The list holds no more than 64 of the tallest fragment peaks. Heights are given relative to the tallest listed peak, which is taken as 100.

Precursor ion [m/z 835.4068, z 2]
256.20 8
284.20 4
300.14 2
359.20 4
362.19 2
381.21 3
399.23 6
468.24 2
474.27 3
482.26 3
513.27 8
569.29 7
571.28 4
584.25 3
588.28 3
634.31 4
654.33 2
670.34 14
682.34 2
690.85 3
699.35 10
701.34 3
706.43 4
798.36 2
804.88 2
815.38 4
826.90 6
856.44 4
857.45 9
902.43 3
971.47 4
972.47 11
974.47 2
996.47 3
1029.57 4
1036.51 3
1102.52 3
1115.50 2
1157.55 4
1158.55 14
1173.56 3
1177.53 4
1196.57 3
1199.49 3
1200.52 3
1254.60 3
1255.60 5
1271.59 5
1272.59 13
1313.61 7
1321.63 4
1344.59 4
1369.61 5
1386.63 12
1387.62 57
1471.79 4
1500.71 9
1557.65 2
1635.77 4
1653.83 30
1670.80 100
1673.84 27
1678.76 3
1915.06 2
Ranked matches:
1) (cam)-LLDNWDSVTSTFSK (70%)
Observed mass: 1668.799 Da
Fragment assignments: 256.20 a_2, 284.20 b_2, 381.21 y_3, 399.23 b_3, 482.26 y_4, 513.27 b_4, 569.29 y_5, 670.34 y_6, 699.35 b_5, 826.90 precursor-NH3 2+, 856.44 y_8, 971.47 y_9, 1157.55 y_10, 1271.59 y_11, 1386.63 y_12

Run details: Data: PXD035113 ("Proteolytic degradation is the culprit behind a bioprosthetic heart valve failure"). Sample: Homo sapiens. The proteins had been digested by trypsin. Analysis was carried out on maXis.